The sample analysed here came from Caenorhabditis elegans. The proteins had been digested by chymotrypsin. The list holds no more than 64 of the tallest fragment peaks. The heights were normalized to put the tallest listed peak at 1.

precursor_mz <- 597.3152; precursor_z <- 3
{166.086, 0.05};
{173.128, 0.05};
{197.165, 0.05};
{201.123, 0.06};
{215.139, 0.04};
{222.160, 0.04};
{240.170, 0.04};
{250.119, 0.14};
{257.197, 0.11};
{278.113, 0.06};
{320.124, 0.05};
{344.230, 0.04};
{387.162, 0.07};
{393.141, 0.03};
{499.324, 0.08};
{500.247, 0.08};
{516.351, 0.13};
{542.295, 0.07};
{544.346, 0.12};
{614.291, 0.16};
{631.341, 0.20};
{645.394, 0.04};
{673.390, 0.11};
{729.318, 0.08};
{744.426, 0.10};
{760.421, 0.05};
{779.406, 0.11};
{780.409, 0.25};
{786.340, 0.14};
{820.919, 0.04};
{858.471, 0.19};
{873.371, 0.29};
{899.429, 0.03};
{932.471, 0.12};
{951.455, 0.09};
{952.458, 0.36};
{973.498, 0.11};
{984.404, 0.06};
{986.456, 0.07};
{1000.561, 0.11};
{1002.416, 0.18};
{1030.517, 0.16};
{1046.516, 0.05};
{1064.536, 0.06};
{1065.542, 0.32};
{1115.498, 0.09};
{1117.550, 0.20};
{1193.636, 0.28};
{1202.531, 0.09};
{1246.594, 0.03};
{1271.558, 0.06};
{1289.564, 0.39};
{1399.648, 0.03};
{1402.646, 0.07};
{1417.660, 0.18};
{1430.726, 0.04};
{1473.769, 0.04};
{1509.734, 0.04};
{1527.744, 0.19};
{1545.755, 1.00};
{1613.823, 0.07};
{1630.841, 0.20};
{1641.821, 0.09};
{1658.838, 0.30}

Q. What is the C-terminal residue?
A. L/I, leucine or isoleucine.

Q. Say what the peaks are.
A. 173.128 [SI-CO internal]; 201.123 [SI internal]; 240.170 [b2-NH3]; 257.197 [b2]; 344.230 [b3]; 387.162 [RDD internal]; 500.247 [IRDD internal]; 516.351 [a5]; 544.346 [b5]; 631.341 [y5]; 645.394 [a6]; 673.390 [b6]; 744.426 [y6]; 760.421 [b7]; 820.919 [b15-H2O++]; 858.471 [y7]; 932.471 [b9]; 973.498 [y8]; 1030.517 [y9]; 1046.516 [b10]; 1117.550 [y10]; 1246.594 [y11]; 1430.726 [b13]; 1527.744 [b14-H2O]; 1545.755 [b14]; 1630.841 [a15]; 1641.821 [b15-NH3]; 1658.838 [b15]

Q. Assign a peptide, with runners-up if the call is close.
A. KKSSIESGDNIRDDLL
Probability correct: 0.99